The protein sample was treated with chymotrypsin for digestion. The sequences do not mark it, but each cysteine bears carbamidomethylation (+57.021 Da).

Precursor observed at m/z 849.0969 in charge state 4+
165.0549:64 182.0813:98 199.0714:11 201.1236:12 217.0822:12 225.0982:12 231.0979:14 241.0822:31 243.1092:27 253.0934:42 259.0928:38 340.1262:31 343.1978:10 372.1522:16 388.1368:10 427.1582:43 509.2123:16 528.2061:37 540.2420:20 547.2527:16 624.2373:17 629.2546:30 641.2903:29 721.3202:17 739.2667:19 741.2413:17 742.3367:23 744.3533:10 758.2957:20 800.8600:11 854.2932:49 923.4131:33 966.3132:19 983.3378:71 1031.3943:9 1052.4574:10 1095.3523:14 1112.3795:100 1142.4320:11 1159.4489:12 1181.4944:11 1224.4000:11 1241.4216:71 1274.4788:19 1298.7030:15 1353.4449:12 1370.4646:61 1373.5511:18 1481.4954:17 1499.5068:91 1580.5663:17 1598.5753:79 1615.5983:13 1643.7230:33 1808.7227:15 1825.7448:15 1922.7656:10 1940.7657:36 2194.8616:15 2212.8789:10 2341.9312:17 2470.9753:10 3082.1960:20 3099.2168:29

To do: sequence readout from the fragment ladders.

From precursor m/z 849.0969 and charge 4+, the neutral mass comes to 3392.358 Da.

y series from the C-terminal end, starting value H2O + H+ (19.018):
y1 182.0813: +163.0635 = Y
y? 547.2527: +365.1714 = a stretch that the mass alone does not identify
y? 721.3202: +174.0675 = perhaps S + S
y? 923.4131: +202.0929 = possibly A + M, or T + T (order not shown)
y? 1052.4574: +129.0443 = E
y? 1181.4944: +129.0370 = E
Subtract the last y ion from the whole peptide (MH+): 2211.87 = a stretch that the mass alone does not identify

b series | from N-terminus | start H+ (1.007):
b2 243.1092: +242.1019 = possibly N + Q (order not shown)
b3 372.1522: +129.0430 = E
b4 509.2123: +137.0601 = H
b5 624.2373: +115.0250 = D
b6 739.2667: +115.0294 = D
b7 854.2932: +115.0265 = D
b8 983.3378: +129.0446 = E
b9 1112.3795: +129.0417 = E
b10 1241.4216: +129.0421 = E
b11 1370.4646: +129.0430 = E
b12 1499.5068: +129.0422 = E
b13 1598.5753: +99.0685 = V
b15 1825.7448: +227.1695 = possibly K + V (order not shown)
b16 1940.7657: +115.0209 = D
b? 2212.8789: +272.1132 = a stretch that the mass alone does not identify
b? 2341.9312: +129.0523 = E
b? 2470.9753: +129.0441 = E
b? 3099.2168: +628.2415 = a stretch that the mass alone does not identify
Step from the final b ion to the whole peptide (MH+ - H2O): 276.14 = possibly L/I + Y (order not shown)

b 3099.2168 plus y 547.2527 differs from the neutral mass plus two protons by 252.10 = possibly D + H (order not shown)
b 3099.2168 plus y 182.0813 differs from the neutral mass plus two protons by 113.07 = L/I

Together the steps give <gap 242.1019>EHDDDEEEEEV<gap 227.1695>D<gap 272.1132>EE<gap 202.0929><gap 174.0675><gap 252.10>LY, with each open stretch written as its mass. L stands for leucine or isoleucine, which have the same mass.

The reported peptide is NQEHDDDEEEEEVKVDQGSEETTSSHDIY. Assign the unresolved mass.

242.1019: NQ, 242.102 by calculation
227.1695: KV, 227.163 by calculation
272.1132: QGS, 272.112 by calculation
202.0929: TT, 202.095 by calculation
174.0675: SS, 174.064 by calculation
252.10: HD, 252.086 by calculation
The peptide's calculated mass is 3392.356 Da.

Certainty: 0.99
Annotated peaks:
- y1, 182.0813
- int. SE-H2O, 199.0714
- int. SE, 217.0822
- b2-H2O, 225.0982
- int. ET, 231.0979
- int. EE-H2O, 241.0822
- b2, 243.1092
- int. HD, 253.0934
- int. EE, 259.0928
- int. SHD, 340.1262
- int. KVD, 343.1978
- b3, 372.1522
- int. EEE, 388.1368
- int. SSHD, 427.1582
- b4, 509.2123
- y4, 547.2527
- b5, 624.2373
- y6, 721.3202
- b6, 739.2667
- b7, 854.2932
- y8, 923.4131
- b8-NH3, 966.3132
- b8, 983.3378
- y9, 1052.4574
- b9-NH3, 1095.3523
- b9, 1112.3795
- y10, 1181.4944
- b10-NH3, 1224.4000
- b10, 1241.4216
- b11-NH3, 1353.4449
- b11, 1370.4646
- b12-H2O, 1481.4954
- b12, 1499.5068
- b13-H2O, 1580.5663
- b13, 1598.5753
- b15-NH3, 1808.7227
- b15, 1825.7448
- b16-H2O, 1922.7656
- b16, 1940.7657
- b19-H2O, 2194.8616
- b19, 2212.8789
- b20, 2341.9312
- b21, 2470.9753
- b27-NH3, 3082.1960
- b27, 3099.2168